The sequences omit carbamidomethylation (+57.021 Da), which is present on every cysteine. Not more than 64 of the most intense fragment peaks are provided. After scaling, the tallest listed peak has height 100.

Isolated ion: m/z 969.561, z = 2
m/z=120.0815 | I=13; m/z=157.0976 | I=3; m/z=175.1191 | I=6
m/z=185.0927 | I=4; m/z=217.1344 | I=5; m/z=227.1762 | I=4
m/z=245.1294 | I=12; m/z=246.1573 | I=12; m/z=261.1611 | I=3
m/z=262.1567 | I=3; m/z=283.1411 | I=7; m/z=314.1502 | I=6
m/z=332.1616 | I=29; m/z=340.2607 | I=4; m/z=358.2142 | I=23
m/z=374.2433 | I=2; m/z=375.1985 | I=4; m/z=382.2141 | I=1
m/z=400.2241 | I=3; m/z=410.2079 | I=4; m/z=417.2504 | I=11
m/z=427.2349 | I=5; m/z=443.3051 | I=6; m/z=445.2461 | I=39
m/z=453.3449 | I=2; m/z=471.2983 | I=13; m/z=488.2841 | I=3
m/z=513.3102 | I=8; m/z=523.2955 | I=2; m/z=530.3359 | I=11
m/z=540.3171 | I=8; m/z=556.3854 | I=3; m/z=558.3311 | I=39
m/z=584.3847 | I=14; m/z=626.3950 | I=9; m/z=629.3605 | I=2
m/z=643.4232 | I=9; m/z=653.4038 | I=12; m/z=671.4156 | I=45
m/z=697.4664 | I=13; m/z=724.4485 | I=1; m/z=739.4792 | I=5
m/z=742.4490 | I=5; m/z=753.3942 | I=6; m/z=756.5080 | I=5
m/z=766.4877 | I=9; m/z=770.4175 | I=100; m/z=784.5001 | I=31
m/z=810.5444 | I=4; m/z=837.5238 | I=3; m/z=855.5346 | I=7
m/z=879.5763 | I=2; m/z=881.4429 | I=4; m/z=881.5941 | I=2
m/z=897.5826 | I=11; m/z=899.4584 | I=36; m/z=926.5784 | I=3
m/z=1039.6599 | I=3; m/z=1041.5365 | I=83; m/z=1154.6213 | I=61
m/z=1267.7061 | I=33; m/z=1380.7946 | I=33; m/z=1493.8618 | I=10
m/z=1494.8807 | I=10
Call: SPFLILLIAAEPGQIEAR
Est. probability: 99%
Alternatives: none
Chemical formula: C90H148N22O25
Assigned peaks: {"immonium F": 120.0815, "a2": 157.0976, "y1": 175.1191, "b2": 185.0927, "internal-PF-28": 217.1344, "internal-LI": 227.1762, "internal-PF": 245.1294, "y2": 246.1573, "internal-FL": 261.1611, "internal-PGQ": 283.1411, "b3-18": 314.1502, "b3": 332.1616, "internal-LIL": 340.2607, "internal-PFL": 358.2142, "internal-FLI": 374.2433, "y3": 375.1985, "a4": 417.2504, "b4-18": 427.2349, "b4": 445.2461, "internal-LILL": 453.3449, "internal-PFLI": 471.2983, "y4": 488.2841, "a5": 530.3359, "b5-18": 540.3171, "b5": 558.3311, "internal-PFLIL": 584.3847, "a6": 643.4232, "b6-18": 653.4038, "b6": 671.4156, "internal-PFLILL": 697.4664, "y7-17": 753.3942, "a7": 756.5080, "b7-18": 766.4877, "y7": 770.4175, "b7": 784.5001, "b8-18": 879.5763, "y8-18": 881.4429, "b8": 897.5826, "y8": 899.4584, "b10": 1039.6599, "y10": 1041.5365, "y11": 1154.6213, "y12": 1267.7061, "y13": 1380.7946, "y14": 1493.8618}

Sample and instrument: Sample species: Homo sapiens. Digestion was done with trypsin. Fragmentation method: HCD.